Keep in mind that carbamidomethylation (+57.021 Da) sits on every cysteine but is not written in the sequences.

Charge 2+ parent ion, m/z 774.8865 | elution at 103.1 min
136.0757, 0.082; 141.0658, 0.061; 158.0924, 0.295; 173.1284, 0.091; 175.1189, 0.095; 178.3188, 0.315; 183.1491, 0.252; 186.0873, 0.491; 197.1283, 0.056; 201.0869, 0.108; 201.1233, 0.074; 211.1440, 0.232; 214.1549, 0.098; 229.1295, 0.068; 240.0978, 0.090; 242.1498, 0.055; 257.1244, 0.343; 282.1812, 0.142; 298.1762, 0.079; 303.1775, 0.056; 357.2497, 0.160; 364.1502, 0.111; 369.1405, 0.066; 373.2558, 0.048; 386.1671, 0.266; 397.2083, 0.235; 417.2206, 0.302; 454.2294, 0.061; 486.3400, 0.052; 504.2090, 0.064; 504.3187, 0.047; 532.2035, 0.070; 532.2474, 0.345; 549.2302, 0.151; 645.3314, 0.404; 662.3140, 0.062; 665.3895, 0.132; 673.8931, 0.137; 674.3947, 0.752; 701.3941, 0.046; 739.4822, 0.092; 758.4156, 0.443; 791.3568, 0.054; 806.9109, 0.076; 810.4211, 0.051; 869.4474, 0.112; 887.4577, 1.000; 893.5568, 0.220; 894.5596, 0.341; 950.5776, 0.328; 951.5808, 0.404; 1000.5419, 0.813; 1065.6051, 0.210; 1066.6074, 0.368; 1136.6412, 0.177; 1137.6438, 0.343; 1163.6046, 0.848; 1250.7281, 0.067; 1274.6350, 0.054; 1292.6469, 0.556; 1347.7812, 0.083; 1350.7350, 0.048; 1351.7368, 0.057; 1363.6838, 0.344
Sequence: NAAEYIELIDNARG
Reliability: 99%
Theoretical neutral mass: 1547.7580 Da
Precursor error: +0.3 ppm
Matched intensity: 55%
Backbone bonds with an ion: 10 of 13
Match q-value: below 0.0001
Observed mass: 1547.758 Da
Order taken from the database: N1-A2, A12-G14
Matched peaks: y3 (303.1775) | y4 (417.2206) | y5 (532.2474) | y6 (645.3314) | y7 (758.4156) | y8 (887.4577) | y9 (1000.5419) | y10 (1163.6046) | y11 (1292.6469) | y12 (1363.6838) | b2 (186.0873) | b3 (257.1244) | b4 (386.1671) | b5 (549.2302) | b6 (662.3140) | b7 (791.3568) | y8-H2O (869.4474) | y11-H2O (1274.6350) | b3-NH3 (240.0978) | b4-NH3 (369.1405) | b5-NH3 (532.2035) | a2 (158.0924) | a3 (229.1295) | internal AE (201.0869) | internal AEY (364.1502) | imm Y (136.0757)

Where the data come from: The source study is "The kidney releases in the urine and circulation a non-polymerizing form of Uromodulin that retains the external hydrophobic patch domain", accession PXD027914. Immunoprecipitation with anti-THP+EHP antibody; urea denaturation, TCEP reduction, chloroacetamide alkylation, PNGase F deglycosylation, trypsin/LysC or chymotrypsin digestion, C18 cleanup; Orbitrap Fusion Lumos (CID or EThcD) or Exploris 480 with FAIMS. Protease used: trypsin. Tandem mass spectra were obtained by HCD.